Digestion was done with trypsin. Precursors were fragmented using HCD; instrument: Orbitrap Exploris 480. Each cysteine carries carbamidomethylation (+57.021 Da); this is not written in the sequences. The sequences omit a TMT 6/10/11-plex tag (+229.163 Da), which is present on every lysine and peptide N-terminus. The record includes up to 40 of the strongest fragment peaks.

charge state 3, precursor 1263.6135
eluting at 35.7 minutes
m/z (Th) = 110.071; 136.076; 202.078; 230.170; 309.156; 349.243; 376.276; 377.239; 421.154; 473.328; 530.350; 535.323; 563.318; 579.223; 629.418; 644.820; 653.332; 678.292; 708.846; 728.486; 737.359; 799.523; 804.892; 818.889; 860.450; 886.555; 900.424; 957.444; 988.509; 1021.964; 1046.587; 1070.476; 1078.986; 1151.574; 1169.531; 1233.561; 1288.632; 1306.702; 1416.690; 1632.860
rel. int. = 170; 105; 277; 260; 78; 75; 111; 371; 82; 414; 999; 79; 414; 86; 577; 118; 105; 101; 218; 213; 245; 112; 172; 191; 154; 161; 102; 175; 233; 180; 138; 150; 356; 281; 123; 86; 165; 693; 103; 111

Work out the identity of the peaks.
530.350  y3
1306.702  y10
629.418  y4
563.318  b2
473.328  y2
377.239  b1
1078.986  b15^2+
1151.574  b7
230.170  tag ion
737.359  b10^2+
988.509  b6
708.846  b9^2+
728.486  y5
818.889  b11^2+
1021.964  b14^2+
957.444  b13^2+
110.071  H immonium
1288.632  b8
886.555  y7
860.450  b5
1070.476  b15-NH3^2+
1046.587  y8
1169.531  b17-NH3^2+
644.820  b8^2+
799.523  y6
376.276  y1
1632.860  y13
136.076  Y immonium
1416.690  b9
900.424  b12^2+
678.292  internal PYCSAV
579.223  internal PYCSA
1233.561  b18-NH3^2+
421.154  internal PYC
535.323  a2
349.243  a1

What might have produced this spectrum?
FWPAEQYHQGYYNENPTQPYCSAVVGPK (0.99)

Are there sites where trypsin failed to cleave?
No missed cleavages.

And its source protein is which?
Peptide methionine sulfoxide reductase MsrA (msrA, A0AAD0YTU9, Chryseobacterium indologenes), residues 140 to 167.

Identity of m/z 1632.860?
For m/z 1632.860, the assignment is y13: the last 13 residues (PTQPYCSAVVGPK), charge 1+.